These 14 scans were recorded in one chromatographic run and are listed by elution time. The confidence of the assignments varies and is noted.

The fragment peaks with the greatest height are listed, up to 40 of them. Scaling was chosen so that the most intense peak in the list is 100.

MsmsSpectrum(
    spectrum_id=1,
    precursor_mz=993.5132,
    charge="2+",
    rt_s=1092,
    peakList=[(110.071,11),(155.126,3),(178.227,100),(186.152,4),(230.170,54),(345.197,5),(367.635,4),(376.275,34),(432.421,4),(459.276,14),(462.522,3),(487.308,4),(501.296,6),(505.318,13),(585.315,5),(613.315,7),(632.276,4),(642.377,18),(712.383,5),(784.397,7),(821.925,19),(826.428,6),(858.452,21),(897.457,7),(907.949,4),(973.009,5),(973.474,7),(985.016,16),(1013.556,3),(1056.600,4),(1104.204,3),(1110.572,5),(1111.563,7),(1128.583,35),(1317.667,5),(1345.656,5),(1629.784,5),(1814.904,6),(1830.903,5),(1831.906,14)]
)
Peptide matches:
  [+229.1629]-DREVNAVDSEHEK[+229.1629]	90%
Assignments: 230.170 = cleaved tag | 1128.583 = b8 | 376.275 = y1 | 858.452 = y5 | 642.377 = y3 | 505.318 = y2 | 110.071 = H immonium | 897.457 = b6-NH3 | 1111.563 = b8-NH3 | 973.474 = y6 | 613.315 = b3-NH3 | 826.428 = b5-NH3 | 501.296 = b2 | 1110.572 = b8-H2O | 712.383 = b4-NH3 | 345.197 = b1 | 487.308 = y2-H2O | 1013.556 = b7

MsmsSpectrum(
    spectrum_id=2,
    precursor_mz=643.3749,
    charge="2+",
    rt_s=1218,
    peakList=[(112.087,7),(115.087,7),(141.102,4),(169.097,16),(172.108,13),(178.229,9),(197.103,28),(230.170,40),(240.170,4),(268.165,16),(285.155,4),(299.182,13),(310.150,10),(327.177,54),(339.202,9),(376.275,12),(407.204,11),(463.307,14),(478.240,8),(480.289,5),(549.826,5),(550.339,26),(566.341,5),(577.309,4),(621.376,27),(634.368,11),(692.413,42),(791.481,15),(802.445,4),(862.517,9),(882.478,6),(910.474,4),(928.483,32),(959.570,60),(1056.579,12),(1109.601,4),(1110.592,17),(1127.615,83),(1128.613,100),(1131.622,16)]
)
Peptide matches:
  [+42.0106]-AGRPAVAASSK[+229.1629]	99%
Assignments: 959.570 = y8 | 327.177 = b3 | 692.413 = y5 | 230.170 = cleaved tag | 621.376 = y4 | 550.339 = y3 | 268.165 = int PAV | 169.097 = int PA | 791.481 = y6 | 463.307 = y2 | 299.182 = a3 | 376.275 = y1 | 634.368 = parent-H2O^2 | 407.204 = b4-NH3 | 310.150 = b3-NH3 | 339.202 = int PAVA | 862.517 = y7 | 478.240 = b5-NH3 | 112.087 = R-NH3 immonium | 882.478 = a10 | 549.826 = y9-NH3^2 | 480.289 = y8^2 | 141.102 = int PA-CO | 910.474 = b10 | 577.309 = b6-NH3

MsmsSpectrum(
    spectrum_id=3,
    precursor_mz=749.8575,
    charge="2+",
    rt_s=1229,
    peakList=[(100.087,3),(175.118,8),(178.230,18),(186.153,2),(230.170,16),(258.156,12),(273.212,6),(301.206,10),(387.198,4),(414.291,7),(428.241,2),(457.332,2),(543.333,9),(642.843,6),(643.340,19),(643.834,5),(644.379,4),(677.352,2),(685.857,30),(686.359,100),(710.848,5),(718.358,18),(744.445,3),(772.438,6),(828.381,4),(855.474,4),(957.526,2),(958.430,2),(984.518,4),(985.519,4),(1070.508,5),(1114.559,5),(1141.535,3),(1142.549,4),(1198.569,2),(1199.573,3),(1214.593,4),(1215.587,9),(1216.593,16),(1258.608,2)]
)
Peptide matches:
  [+229.1629]-ALETQM[+15.9949]EEM[+15.9949]R	90%
Assignments: 230.170 = cleaved tag | 258.156 = y2-CH4SO | 301.206 = b1 | 543.333 = b3 | 175.118 = y1 | 414.291 = b2 | 772.438 = b5 | 273.212 = a1 | 985.519 = b7-CH4SO iso1 | 387.198 = y3-CH4SO | 855.474 = b6-CH4SO | 644.379 = b4 | 984.518 = b7-CH4SO | 744.445 = a5

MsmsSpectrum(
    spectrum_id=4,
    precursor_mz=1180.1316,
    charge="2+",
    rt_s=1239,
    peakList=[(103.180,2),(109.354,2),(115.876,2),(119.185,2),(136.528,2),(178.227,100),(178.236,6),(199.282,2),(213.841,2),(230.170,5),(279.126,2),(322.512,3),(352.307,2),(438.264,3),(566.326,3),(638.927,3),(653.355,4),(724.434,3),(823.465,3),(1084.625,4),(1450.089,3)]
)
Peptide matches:
  [+229.1629]-AHQSVAATGSPSSTQSAVSK[+229.1629]	60%
  something unlisted	40%
Assignments: 230.170 = cleaved tag | 653.355 = b4 | 566.326 = b3 | 438.264 = b2 | 823.465 = b6

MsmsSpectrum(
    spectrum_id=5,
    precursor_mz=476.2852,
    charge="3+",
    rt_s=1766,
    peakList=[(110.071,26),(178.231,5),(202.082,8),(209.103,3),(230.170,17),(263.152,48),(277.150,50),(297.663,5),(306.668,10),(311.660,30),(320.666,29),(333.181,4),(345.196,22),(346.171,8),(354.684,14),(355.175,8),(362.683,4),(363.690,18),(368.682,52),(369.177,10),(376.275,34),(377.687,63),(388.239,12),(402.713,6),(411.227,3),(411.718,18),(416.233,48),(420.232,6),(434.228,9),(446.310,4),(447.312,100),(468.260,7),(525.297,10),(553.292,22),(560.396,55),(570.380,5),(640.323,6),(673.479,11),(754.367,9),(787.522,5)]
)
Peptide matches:
  [+229.1629]-DAHSNLLAK[+229.1629]	99%
Assignments: 447.312 = y2 | 377.687 = b5^2 | 560.396 = y3 | 368.682 = b5-H2O^2 | 277.150 = b3^2 | 416.233 = b2 | 376.275 = y1 | 311.660 = b4-H2O^2 | 320.666 = b4^2 | 110.071 = H immonium | 345.196 = b1 | 553.292 = b3 | 230.170 = cleaved tag | 388.239 = a2 | 673.479 = y4 | 525.297 = a3 | 369.177 = b5-NH3^2 | 754.367 = b5 | 434.228 = b6^2 | 202.082 = int SN | 640.323 = b4 | 787.522 = y5 | 209.103 = int AH

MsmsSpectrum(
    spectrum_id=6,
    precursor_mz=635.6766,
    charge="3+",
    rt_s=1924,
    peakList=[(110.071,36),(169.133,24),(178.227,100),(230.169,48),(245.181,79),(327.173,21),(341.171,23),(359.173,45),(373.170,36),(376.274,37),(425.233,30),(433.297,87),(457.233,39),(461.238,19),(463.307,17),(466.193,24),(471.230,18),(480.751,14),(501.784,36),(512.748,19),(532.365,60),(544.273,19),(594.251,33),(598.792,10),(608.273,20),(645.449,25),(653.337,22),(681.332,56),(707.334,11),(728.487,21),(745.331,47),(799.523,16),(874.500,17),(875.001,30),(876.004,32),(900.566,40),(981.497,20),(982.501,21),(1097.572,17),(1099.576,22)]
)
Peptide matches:
  [+229.1629]-AC[+57.0215]M[+15.9949]HPVTAM[+15.9949]LVGK[+229.1629]	99%
Assignments: 433.297 = y2 | 532.365 = y3 | 681.332 = b4-CH4SO | 230.169 = cleaved tag | 745.331 = b4 | 900.566 = y7-CH4SO | 376.274 = y1 | 110.071 = H immonium | 373.170 = b4^2 | 645.449 = y4 | 728.487 = y5-CH4SO | 608.273 = b3 | 544.273 = b3-CH4SO | 461.238 = b2 | 512.748 = b7-H2O^2 | 471.230 = b6^2 | 799.523 = y6-CH4SO

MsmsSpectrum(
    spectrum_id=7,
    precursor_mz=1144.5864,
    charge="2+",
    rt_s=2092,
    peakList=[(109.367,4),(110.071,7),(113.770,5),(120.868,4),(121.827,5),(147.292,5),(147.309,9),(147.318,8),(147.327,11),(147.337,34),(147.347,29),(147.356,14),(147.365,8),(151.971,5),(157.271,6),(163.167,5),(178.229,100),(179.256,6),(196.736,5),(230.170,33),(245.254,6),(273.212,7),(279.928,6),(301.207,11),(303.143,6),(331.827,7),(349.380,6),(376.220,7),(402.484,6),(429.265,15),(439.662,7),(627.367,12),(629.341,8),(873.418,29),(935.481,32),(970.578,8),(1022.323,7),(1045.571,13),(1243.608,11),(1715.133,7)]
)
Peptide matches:
  [+229.1629]-AQAEEDLQEPK[+229.1629]GDLAES	90%
Assignments: 230.170 = cleaved tag | 935.481 = b13^2 | 873.418 = b6 | 429.265 = b2 | 1045.571 = y8 | 627.367 = int PK[+229.1629]GD | 301.207 = b1 | 1243.608 = b9 | 629.341 = b4 | 273.212 = a1

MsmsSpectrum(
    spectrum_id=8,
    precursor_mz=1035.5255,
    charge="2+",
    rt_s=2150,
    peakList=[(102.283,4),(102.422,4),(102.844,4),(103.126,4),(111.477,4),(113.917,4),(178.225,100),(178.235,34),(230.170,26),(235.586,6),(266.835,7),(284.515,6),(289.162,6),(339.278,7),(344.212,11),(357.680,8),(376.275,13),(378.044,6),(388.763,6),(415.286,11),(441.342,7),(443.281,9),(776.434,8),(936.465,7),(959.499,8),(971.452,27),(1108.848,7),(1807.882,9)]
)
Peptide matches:
  [+229.1629]-NVM[+15.9949]VVSC[+57.0215]VC[+57.0215]PSSEK[+229.1629]	90%
Assignments: 230.170 = cleaved tag | 376.275 = y1 | 415.286 = a2 | 344.212 = b1 | 443.281 = b2 | 776.434 = y5 | 936.465 = y6

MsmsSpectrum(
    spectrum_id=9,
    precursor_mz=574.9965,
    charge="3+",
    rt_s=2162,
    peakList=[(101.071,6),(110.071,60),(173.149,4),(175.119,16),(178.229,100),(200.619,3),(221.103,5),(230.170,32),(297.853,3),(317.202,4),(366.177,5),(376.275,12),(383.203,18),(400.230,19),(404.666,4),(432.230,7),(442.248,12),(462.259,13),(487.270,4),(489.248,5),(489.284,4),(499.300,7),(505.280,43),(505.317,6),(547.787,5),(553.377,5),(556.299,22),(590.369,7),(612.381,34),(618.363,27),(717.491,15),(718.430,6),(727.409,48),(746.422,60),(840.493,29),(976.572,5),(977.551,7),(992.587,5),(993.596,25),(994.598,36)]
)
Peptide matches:
  [+229.1629]-STSIQHIDIVPQR	99%
Assignments: 746.422 = b5 | 110.071 = H immonium | 727.409 = y6 | 505.280 = b3 | 612.381 = y5 | 230.170 = cleaved tag | 840.493 = y7 | 618.363 = b4 | 556.299 = b8^2 | 400.230 = y3 | 383.203 = y3-NH3 | 175.119 = y1 | 442.248 = b6^2 | 590.369 = a4 | 977.551 = y8 | 499.300 = y4 | 101.071 = Q immonium | 718.430 = a5 | 547.787 = b8-NH3^2 | 366.177 = int HID | 489.284 = y8^2 | 487.270 = b3-H2O | 317.202 = b1 | 200.619 = y3^2

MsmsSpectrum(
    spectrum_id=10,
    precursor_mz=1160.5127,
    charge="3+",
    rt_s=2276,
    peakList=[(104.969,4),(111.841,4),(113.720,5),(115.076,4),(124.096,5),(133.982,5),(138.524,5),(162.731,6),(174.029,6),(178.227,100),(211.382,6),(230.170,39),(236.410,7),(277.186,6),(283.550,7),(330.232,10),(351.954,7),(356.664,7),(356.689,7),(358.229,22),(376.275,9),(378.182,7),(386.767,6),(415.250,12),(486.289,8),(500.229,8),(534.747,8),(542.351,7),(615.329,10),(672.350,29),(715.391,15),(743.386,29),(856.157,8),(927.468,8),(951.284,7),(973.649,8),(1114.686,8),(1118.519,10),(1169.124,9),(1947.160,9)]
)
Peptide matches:
  [+229.1629]-QGAEGAPSPNYDDDDDERADDSLFM[+15.9949]M[+15.9949]K[+229.1629]	90%
Assignments: 230.170 = cleaved tag | 743.386 = b6 | 672.350 = b5 | 358.229 = b1 | 715.391 = a6 | 415.250 = b2 | 330.232 = a1 | 615.329 = b4 | 376.275 = y1 | 927.468 = b8 | 486.289 = b3

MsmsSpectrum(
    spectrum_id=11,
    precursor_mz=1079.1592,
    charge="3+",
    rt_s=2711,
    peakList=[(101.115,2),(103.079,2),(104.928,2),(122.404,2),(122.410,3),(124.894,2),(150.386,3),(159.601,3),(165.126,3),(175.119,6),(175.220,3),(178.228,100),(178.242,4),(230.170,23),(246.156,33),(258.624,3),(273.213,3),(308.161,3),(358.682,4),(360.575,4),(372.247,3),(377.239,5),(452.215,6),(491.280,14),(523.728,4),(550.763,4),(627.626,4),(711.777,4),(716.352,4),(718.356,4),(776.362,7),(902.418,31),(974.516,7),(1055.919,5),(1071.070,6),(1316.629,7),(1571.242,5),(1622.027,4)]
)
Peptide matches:
  [+229.1629]-FSHDADPEVSYNSIFAM[+15.9949]GM[+15.9949]VGSGTNNAR	60%
  something unlisted	40%
Assignments: 246.156 = y2 | 902.418 = b6 | 230.170 = cleaved tag | 776.362 = y8 | 175.119 = y1 | 377.239 = b1 | 716.352 = b4 | 358.682 = b4^2

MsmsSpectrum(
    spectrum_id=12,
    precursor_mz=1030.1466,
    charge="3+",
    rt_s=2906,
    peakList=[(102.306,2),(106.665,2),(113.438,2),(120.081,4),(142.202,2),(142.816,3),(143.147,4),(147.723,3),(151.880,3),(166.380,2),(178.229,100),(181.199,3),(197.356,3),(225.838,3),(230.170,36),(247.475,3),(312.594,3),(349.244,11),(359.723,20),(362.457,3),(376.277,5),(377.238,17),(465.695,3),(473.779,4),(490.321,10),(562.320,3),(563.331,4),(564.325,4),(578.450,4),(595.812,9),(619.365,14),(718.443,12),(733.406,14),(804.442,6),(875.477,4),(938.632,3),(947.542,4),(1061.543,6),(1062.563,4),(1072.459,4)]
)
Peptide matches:
  [+229.1629]-FLENAAADFSDEDEDEDIDGREK[+229.1629]	99%
Assignments: 230.170 = cleaved tag | 359.723 = y4^2 | 377.238 = b1 | 733.406 = b4 | 619.365 = b3 | 718.443 = y4 | 349.244 = a1 | 490.321 = b2 | 595.812 = y8^2 | 804.442 = b5 | 1061.543 = b8 | 376.277 = y1 | 120.081 = F immonium | 875.477 = b6 | 473.779 = y6^2

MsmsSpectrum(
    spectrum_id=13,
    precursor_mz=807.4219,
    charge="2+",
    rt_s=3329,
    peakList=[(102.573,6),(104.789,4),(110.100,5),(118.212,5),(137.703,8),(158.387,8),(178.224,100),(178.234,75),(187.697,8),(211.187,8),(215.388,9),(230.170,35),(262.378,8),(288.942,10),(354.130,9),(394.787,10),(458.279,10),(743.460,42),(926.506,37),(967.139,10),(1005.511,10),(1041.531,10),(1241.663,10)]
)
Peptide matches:
  [+229.1629]-LDDDGFLYITGR	90%
Assignments: 926.506 = y8 | 230.170 = cleaved tag | 1041.531 = y9 | 1005.511 = b7 | 458.279 = b2

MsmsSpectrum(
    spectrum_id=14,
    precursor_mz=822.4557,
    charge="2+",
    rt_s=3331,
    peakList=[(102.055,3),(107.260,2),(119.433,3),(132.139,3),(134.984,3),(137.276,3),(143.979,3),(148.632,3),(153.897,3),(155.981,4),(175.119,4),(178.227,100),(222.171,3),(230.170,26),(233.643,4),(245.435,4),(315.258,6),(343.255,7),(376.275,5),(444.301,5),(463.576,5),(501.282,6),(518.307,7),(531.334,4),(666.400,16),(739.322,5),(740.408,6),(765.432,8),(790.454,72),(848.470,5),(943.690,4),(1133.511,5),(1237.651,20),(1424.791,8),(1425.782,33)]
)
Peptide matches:
  [+229.1629]-LTSYAM[+15.9949]TIPFVR	90%
Assignments: 790.454 = parent-CH4SO^2 | 230.170 = cleaved tag | 1237.651 = y11-CH4SO | 765.432 = b5 | 518.307 = y4 | 343.255 = b1 | 501.282 = y4-NH3 | 315.258 = a1 | 848.470 = b6-CH4SO | 444.301 = b2 | 175.119 = y1 | 531.334 = b3

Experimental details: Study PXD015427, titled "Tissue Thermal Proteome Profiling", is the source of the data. Sampled organism(s): Rattus norvegicus. Heated tissue or blood lysates processed with modified SP3, trypsin digestion, TMT10 labelling; shotgun LC-MS/MS on Q Exactive and Orbitrap Fusion Lumos. Protein digestion was performed with trypsin. MS/MS fragmentation: HCD.